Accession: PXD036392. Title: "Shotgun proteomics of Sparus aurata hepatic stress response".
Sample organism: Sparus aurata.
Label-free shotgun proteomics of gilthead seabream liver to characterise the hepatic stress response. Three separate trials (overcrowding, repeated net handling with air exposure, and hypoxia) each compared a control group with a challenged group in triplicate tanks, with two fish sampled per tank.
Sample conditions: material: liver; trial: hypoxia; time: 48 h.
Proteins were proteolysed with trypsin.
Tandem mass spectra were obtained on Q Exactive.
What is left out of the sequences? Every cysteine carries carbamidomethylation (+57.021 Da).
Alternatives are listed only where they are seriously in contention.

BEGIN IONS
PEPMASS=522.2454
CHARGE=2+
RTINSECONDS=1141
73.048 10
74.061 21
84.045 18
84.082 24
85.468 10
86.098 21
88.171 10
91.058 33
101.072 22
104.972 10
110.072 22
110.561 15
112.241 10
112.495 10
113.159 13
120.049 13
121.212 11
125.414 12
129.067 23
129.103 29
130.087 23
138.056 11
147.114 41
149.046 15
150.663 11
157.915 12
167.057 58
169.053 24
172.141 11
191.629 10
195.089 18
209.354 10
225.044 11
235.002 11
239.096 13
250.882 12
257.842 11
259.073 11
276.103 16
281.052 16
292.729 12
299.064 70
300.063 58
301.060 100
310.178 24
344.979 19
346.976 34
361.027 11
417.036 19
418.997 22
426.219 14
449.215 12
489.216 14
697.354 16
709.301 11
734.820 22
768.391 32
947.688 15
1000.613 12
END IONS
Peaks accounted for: 147.114 [y1 +K], 310.178 [y2 +Y], 697.354 [y6], 768.391 [y7 +A], 129.067 [b2 +GA], 276.103 [b3 +M[Oxidation]], 129.103 [y1-H2O], 130.087 [y1-NH3], 449.215 [y8-H2O^2+], 101.072 [a2], 74.061 [imm T], 84.082 [imm K-NH3]
Candidate: GAM[Oxidation]ATNTAYK
Conf.: almost certain
Modified residues: oxidation on M3 | Molecular formula: C43H70N12O16S | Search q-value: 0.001 | Protein: Thiosulfate sulfurtransferase like domain containing 1 (tstd1, A0A671WG43) | Taxon: Sparus aurata | Measured neutral mass: 1042.476 Da